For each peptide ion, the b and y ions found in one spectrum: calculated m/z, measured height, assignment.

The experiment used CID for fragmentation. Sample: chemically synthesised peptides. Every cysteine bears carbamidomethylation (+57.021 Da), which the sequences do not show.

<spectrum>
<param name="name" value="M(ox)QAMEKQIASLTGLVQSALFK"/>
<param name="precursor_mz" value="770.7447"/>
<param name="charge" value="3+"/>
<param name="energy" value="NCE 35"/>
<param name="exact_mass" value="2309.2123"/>
<mz_array>276.101 283.171 294.181 347.138 347.200 368.162 407.265 432.191 453.276 478.179 478.302 524.252 532.311 565.334 567.768 607.221 624.310 632.369 667.888 674.834 693.393 703.344 724.430 735.316 759.886 788.459 792.461 809.421 852.506 863.375 873.450 905.545 916.966 917.028 952.484 962.567 976.459 982.548 1009.026 1047.496 1063.615 1082.096 1082.561 1134.528 1176.699 1247.612 1263.731 1334.768 1348.660 1405.681 1617.834</mz_array>
<intensity_array>4 4 17 2 2 3 32 2 4 43 43 17 14 54 15 13 42 10 15 85 91 37 10 26 78 5 89 75 6 24 67 35 50 50 85 100 9 16 54 13 64 5 75 4 7 8 17 2 1 1 1</intensity_array>
<ion>"b2" "y5^2" "y2" "b3" "y6^2" "b6^2" "y3" "b7^2" "y8^2" "b4" "y4" "b9^2" "y10^2" "y5" "b10^2" "b5" "b11^2" "y12^2" "y13^2" "b12^2" "y6" "b13^2" "y14^2" "b6" "b14^2" "y15^2" "y7" "b15^2" "y16^2" "b7" "b16^2" "y8" "b17^2" "y17^2" "b18^2" "y9" "b8" "y18^2" "b19^2" "b9" "y10" "y20^2" "b20^2" "b10" "y11" "b11" "y12" "y13" "b12" "b13" "b15"</ion>
</spectrum>

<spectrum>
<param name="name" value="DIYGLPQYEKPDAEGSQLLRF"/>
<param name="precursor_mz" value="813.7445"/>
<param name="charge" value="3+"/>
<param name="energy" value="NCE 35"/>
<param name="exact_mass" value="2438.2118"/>
<mz_array>229.118 322.187 382.227 392.182 410.737 435.271 449.203 475.259 510.777 548.355 562.287 568.291 604.303 616.817 659.340 676.414 680.865 710.343 745.386 745.862 763.446 787.398 820.468 826.918 838.894 882.410 890.947 939.473 946.439 949.510 950.462 996.015 1002.981 1020.547 1024.526 1059.523 1079.504 1106.058 1135.574 1137.574 1162.600 1207.599 1232.627 1360.722 1419.679 1489.765 1490.716 1619.759 1652.828 1676.780 1780.886</mz_array>
<intensity_array>1 2 1 1 1 1 7 1 1 1 11 1 1 3 1 1 2 1 2 2 1 1 2 2 1 1 1 100 1 1 1 4 3 1 19 4 2 20 1 4 1 1 1 1 1 1 1 1 1 1 1</intensity_array>
<ion>"b2" "y2" "y6^2" "b3" "y7^2" "y3" "b4" "y8^2" "y9^2" "y4" "b5" "y10^2" "b10^2" "y11^2" "b6" "y5" "y12^2" "b12^2" "y13^2" "b13^2" "y6" "b7" "y7" "y14^2" "b15^2" "b16^2" "y15^2" "y16^2" "b17^2" "y8" "b8" "y17^2" "b18^2" "y9" "y18^2" "b19^2" "b9" "y19^2" "y10" "b20^2" "y20^2" "b10" "y11" "y12" "b12" "y13" "b13" "b14" "y14" "b15" "y15"</ion>
</spectrum>

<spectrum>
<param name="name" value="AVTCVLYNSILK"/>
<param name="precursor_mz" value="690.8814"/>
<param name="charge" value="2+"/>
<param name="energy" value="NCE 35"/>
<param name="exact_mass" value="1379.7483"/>
<mz_array>260.197 272.160 369.213 373.281 432.191 460.313 475.289 531.260 555.305 574.356 605.829 644.344 655.363 737.419 807.407 850.503 921.450 949.572 1008.482 1109.602 1121.566 1210.650 1234.650</mz_array>
<intensity_array>6 4 1 5 6 17 1 19 6 27 100 30 2 57 16 54 8 23 6 12 6 12 13</intensity_array>
<ion>"y2" "b3" "y6^2" "y3" "b4" "y4" "y8^2" "b5" "y9^2" "y5" "y10^2" "b6" "y11^2" "y6" "b7" "y7" "b8" "y8" "b9" "y9" "b10" "y10" "b11"</ion>
</spectrum>

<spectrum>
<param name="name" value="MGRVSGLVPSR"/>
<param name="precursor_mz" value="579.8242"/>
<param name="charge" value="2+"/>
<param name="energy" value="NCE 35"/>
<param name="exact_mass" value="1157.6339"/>
<mz_array>175.119 189.069 262.151 266.139 286.182 314.692 345.170 351.192 359.204 444.239 449.252 458.272 485.793 492.768 514.304 531.271 571.356 588.292 628.378 701.376 715.410 800.445 814.478 897.497 984.530 1027.601</mz_array>
<intensity_array>11 2 2 1 1 1 21 1 40 4 4 24 8 1 6 6 86 1 21 20 61 100 56 2 25 1</intensity_array>
<ion>"y1" "b2" "y2" "b5^2" "y5^2" "y6^2" "b3" "b7^2" "y3" "b4" "b9^2" "y4" "y9^2" "b10^2" "y10^2" "b5" "y5" "b6" "y6" "b7" "y7" "b8" "y8" "b9" "b10" "y10"</ion>
</spectrum>

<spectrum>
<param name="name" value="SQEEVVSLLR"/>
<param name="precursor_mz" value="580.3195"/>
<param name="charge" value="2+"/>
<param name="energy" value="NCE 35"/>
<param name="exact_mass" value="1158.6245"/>
<mz_array>175.119 216.098 288.203 294.197 345.140 401.287 408.253 472.774 474.183 488.319 536.803 573.251 587.388 672.320 686.456 759.352 815.499 872.436 944.541 985.520</mz_array>
<intensity_array>4 25 15 1 13 17 1 2 16 72 4 20 65 34 32 11 38 8 100 9</intensity_array>
<ion>"y1" "b2" "y2" "y5^2" "b3" "y3" "y7^2" "y8^2" "b4" "y4" "y9^2" "b5" "y5" "b6" "y6" "b7" "y7" "b8" "y8" "b9"</ion>
</spectrum>

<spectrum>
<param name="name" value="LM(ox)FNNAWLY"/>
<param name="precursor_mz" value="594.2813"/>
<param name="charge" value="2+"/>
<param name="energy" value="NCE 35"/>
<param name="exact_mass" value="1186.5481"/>
<mz_array>182.081 261.127 295.165 408.195 481.245 522.238 552.282 636.281 666.325 707.318 780.367 893.397 1006.482 1074.471</mz_array>
<intensity_array>39 4 55 6 99 20 25 14 3 53 9 100 86 1</intensity_array>
<ion>"y1" "b2" "y2" "b3" "y3" "b4" "y4" "b5" "y5" "b6" "y6" "b7" "b8" "y8"</ion>
</spectrum>

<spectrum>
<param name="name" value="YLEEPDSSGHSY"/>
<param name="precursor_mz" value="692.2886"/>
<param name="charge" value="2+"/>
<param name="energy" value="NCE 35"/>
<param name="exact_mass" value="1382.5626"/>
<mz_array>269.113 277.155 319.132 406.172 406.197 425.172 463.194 489.694 535.240 550.226 554.215 558.236 601.752 610.757 632.293 637.258 747.320 752.285 834.352 849.337 921.384 978.380 978.405 1107.422 1115.464 1220.507</mz_array>
<intensity_array>1 22 1 13 13 9 3 1 37 5 3 1 5 4 1 7 3 2 2 100 2 27 27 48 2 2</intensity_array>
<ion>"y2" "b2" "y6^2" "y3" "b3" "y8^2" "y4" "y9^2" "b4" "y5" "y10^2" "b10^2" "b11^2" "y11^2" "b5" "y6" "b6" "y7" "b7" "y8" "b8" "y9" "b9" "y10" "b10" "y11"</ion>
</spectrum>

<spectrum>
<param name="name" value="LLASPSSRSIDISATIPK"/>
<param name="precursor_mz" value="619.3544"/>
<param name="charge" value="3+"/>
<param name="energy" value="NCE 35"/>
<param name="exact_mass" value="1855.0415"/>
<mz_array>179.128 227.175 244.166 298.213 357.250 365.229 385.245 406.735 422.742 450.251 458.297 479.284 482.297 506.793 522.800 529.334 564.306 569.329 616.366 644.367 656.361 664.364 699.883 729.451 736.409 750.407 779.925 806.949 812.462 815.444 844.477 855.475 871.986 899.495 957.562 1012.579 1127.605</mz_array>
<intensity_array>1 9 3 3 2 1 5 1 1 2 1 1 1 4 1 4 4 1 1 1 1 2 1 4 30 1 16 8 1 100 7 1 5 1 1 1 1</intensity_array>
<ion>"y3^2" "b2" "y2" "b3" "y3" "y7^2" "b4" "b8^2" "y8^2" "b9^2" "y4" "y9^2" "b5" "b10^2" "y10^2" "y5" "b11^2" "b6" "y6" "y12^2" "b7" "b13^2" "b14^2" "y7" "y14^2" "b15^2" "y15^2" "b16^2" "b8" "y16^2" "y8" "b17^2" "y17^2" "b9" "y9" "b10" "b11"</ion>
</spectrum>

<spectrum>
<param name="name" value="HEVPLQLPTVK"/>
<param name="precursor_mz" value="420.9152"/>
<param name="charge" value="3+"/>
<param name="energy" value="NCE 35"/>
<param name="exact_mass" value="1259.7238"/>
<mz_array>147.113 222.644 232.119 246.181 267.109 279.186 288.661 343.216 347.229 352.690 366.177 399.758 409.232 444.282 457.758 463.230 508.282 557.366 562.340 576.314 685.424 704.373 798.508 817.457</mz_array>
<intensity_array>3 5 29 1 5 16 36 55 1 100 18 2 62 59 60 28 4 79 1 35 44 28 1 2</intensity_array>
<ion>"y1" "y4^2" "b4^2" "y2" "b2" "y5^2" "b5^2" "y6^2" "y3" "b6^2" "b3" "y7^2" "b7^2" "y4" "b8^2" "b4" "b9^2" "y5" "y10^2" "b5" "y6" "b6" "y7" "b7"</ion>
</spectrum>